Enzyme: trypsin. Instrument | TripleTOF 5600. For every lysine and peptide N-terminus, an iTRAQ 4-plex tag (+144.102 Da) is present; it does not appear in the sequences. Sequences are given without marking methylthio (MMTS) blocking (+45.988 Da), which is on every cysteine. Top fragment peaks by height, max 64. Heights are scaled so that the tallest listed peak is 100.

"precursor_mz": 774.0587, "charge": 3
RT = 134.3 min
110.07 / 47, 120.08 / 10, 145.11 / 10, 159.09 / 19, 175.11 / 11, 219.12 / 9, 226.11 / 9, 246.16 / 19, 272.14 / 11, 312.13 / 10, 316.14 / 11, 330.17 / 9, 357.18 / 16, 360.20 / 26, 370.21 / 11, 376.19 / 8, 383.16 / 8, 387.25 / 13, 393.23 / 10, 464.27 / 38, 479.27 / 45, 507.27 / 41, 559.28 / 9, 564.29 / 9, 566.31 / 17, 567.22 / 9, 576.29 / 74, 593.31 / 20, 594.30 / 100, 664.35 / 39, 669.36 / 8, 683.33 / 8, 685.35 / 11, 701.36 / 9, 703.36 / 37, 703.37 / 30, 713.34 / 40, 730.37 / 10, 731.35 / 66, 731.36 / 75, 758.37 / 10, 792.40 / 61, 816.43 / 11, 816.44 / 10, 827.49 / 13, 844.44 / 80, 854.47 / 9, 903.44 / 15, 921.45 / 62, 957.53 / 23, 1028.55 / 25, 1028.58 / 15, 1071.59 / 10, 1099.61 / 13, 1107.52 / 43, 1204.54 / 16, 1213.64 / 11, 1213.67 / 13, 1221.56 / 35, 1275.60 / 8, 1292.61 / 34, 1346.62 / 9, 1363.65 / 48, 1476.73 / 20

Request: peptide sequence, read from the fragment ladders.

The precursor m/z of 774.0587 at charge 3+ translates to a neutral mass of 2319.154 Da.

y ladder, read from the C-terminal end, beginning with water plus a proton (19.018):
y? 464.27: +445.25 = a gap, not read here
y? 593.31: +129.04 = E
y? 664.35: +71.04 = A
y? 792.40: +128.05 = Q
y? 921.45: +129.05 = E
y? 1107.52: +186.07 = W
y? 1221.56: +114.04 = N
y? 1292.61: +71.05 = A
y? 1363.65: +71.04 = A
y? 1476.73: +113.08 = L/I
The whole peptide (MH+) lies 843.43 above the last y ion, matching a gap, not read here

b ladder, starting at 1.007 for a proton, read from the N-terminus:
b1 246.16: +245.15 = T with the terminal +144.10
b2 360.20: +114.04 = N
b3 507.27: +147.07 = F
b4 594.30: +87.03 = S
b5 731.36: +137.06 = H
b6 844.44: +113.08 = L/I
b7 957.53: +113.09 = L/I
b8 1028.55: +71.02 = A
b9 1099.61: +71.06 = A
b10 1213.64: +114.03 = N

So far the sequence reads TNFSHLLAANWEQAE[445.25], with masses in place of the unread parts. Each L may be isoleucine.

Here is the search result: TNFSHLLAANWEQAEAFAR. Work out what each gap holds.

445.25 Da is AFAR, whose residues add up to 445.244.
Peptide mass: 2319.152 Da (calculated).

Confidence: near certain, 99%
Fragment matches: imm. H (110.07), imm. F (120.08), intact tag (145.11), b1 (246.16), b5-H2O^2 (357.18), b2 (360.20), y4 (464.27), b7^2 (479.27), b3 (507.27), a4 (566.31), b4-H2O (576.29), y5 (593.31), b4 (594.30), y6 (664.35), a5 (703.37), b5-H2O (713.34), y13-NH3^2 (730.37), b5 (731.36), y7 (792.40), a6 (816.44), b6 (844.44), y8-H2O (903.44), y8 (921.45), b7 (957.53), b8 (1028.55), b9 (1099.61), y9 (1107.52), y10-NH3 (1204.54), b10 (1213.64), y10 (1221.56), y11 (1292.61), y12-NH3 (1346.62), y12 (1363.65), y13 (1476.73)